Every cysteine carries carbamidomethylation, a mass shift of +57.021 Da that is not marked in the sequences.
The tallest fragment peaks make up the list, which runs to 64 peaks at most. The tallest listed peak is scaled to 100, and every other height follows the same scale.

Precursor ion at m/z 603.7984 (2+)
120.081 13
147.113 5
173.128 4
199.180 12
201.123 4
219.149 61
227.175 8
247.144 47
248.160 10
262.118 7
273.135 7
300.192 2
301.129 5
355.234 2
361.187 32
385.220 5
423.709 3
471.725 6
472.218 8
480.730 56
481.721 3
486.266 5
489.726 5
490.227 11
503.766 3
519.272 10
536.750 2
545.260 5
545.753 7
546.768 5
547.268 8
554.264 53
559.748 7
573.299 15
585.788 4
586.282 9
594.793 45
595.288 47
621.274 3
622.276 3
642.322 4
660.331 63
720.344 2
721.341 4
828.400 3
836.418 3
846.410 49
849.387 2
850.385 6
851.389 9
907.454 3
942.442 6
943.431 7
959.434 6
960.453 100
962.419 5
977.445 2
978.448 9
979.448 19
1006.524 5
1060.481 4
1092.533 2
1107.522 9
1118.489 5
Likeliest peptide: VFNWSSTHTK
Confidence: 99%
Elemental formula: C55H79N15O16 | Observed mass: 1205.582 Da
Ion assignments: 147.113 y1+, 248.160 y2+, 385.220 y3+, 486.266 y4+, 573.299 y5+, 660.331 y6+, 846.410 y7+, 423.709 y7++, 960.453 y8+, 480.730 y8++, 1107.522 y9+, 554.264 y9++, 247.144 b2+, 361.187 b3+, 547.268 b4+, 959.434 b8+, 1060.481 b9+, 642.322 y6-H2O+, 828.400 y7-H2O+, 942.442 y8-H2O+, 943.431 y8-NH3+, 471.725 y8-H2O++, 472.218 y8-NH3++, 545.260 y9-H2O++, 545.753 y9-NH3++, 219.149 a2+, 519.272 a4+, 594.793 precursor-H2O++, 595.288 precursor-NH3++, 262.118 int. FN, 273.135 int. NW-CO, 301.129 int. NW, 120.081 imm(F)

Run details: These are HCD spectra. Material: synthetic peptides.